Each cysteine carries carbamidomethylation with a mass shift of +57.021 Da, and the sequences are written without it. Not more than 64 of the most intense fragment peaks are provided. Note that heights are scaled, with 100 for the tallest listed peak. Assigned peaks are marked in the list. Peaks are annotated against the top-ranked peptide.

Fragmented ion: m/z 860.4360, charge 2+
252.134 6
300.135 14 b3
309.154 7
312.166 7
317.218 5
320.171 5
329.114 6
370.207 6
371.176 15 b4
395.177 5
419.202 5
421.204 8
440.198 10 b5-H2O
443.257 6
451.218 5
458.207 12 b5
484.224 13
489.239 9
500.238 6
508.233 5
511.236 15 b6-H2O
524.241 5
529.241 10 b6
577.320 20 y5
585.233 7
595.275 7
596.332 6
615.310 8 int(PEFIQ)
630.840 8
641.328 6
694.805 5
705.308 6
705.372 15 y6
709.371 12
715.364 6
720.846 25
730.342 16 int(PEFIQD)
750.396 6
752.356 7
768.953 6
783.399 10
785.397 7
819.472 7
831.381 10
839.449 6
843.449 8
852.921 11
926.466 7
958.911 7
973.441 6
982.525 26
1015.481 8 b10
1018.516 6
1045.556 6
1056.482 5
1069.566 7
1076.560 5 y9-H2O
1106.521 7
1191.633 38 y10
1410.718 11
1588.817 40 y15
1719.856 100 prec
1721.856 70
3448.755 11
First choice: MPAASAPEFIQDTLTK [highly likely]
Elemental formula: C76H122N18O25S
Theoretical neutral mass: 1718.8549 Da
Bonds covered: 7 of 15
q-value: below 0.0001
Protein: Intermediate cleaving peptidase 55 (icp55, Q10439)
Protein's organism: Schizosaccharomyces pombe
Observed mass: 1718.857 Da

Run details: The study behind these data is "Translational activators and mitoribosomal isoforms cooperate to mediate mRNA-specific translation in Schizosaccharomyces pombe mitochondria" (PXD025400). The biological source of the sample is Schizosaccharomyces pombe 927. Sample conditions: material: mitochondria; extract: anti-cMyc immunoprecipitate. Proteolysis: trypsin. Data were collected on timsTOF Pro.